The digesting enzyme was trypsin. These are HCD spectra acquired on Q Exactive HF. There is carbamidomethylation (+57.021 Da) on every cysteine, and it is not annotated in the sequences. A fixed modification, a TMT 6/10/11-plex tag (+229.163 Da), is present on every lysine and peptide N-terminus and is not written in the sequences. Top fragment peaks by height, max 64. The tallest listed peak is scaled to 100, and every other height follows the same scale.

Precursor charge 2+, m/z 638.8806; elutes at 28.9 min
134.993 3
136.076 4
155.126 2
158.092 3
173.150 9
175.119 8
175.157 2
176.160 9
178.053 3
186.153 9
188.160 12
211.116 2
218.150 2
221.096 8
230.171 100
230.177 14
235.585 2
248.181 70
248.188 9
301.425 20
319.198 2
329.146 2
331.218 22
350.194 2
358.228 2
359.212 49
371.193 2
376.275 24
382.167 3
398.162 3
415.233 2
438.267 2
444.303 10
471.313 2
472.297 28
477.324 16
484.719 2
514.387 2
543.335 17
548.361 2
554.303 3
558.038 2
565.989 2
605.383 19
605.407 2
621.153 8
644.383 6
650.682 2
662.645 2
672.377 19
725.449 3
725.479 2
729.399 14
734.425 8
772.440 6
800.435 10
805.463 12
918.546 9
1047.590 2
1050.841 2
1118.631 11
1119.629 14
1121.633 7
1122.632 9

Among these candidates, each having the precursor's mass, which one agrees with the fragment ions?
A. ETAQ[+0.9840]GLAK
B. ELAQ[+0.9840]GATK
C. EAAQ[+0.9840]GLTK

Candidate B.

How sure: very strong, 99%
Fragment ions: 230.171 (cleaved tag), 329.146 (int. AQ[+0.9840]GA), 331.218 (a1), 359.212 (b1), 371.193 (int. LAQ[+0.9840]G), 376.275 (y1), 444.303 (a2), 472.297 (b2), 477.324 (y2), 543.335 (b3), 548.361 (y3), 605.383 (y4), 644.383 (a4), 672.377 (b4), 729.399 (b5), 734.425 (y5), 772.440 (a6), 800.435 (b6), 805.463 (y6), 918.546 (y7)